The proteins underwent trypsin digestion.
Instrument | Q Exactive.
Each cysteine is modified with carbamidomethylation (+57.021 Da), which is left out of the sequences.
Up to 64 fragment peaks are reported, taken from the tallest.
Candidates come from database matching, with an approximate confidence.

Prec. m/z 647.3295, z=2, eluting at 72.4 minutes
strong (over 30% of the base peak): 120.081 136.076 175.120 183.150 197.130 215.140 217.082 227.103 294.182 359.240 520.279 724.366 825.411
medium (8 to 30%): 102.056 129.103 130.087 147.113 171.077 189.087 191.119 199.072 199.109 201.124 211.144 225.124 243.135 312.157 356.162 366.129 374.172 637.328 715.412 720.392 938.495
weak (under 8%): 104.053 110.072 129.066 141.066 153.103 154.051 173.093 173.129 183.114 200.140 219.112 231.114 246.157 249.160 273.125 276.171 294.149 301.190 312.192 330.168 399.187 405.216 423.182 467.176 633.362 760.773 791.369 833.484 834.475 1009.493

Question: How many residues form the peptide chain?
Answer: 11 residues.

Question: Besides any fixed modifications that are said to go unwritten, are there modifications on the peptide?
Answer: Yep: cyclisation to pyroglutamate on the N-terminus.

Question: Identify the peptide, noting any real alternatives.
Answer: {"[Gln->pyro-Glu]-QFPLTSYDIAR": "secure, 99%"}

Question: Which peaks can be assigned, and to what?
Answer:
ion	m/z
y1	175.120
y2	246.157
y3	359.240
y5	637.328
y6	724.366
y7	825.411
y8	938.495
b3	356.162
a2	231.114
internal PLT-H2O	294.182
internal PLT	312.192
internal SYD	366.129
internal TSYD	467.176
imm(F)	120.081
imm(Y)	136.076

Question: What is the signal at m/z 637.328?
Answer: What appears at m/z 637.328 is y5, namely the last 5 residues (YDIAR), charge 1+.

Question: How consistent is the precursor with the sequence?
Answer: The calculated m/z is 647.3273, so the error is +3.4 ppm.

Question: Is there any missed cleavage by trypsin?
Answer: The peptide contains none.

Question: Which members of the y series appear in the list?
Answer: y1, y2, y3, y5, y6, y7 and y8.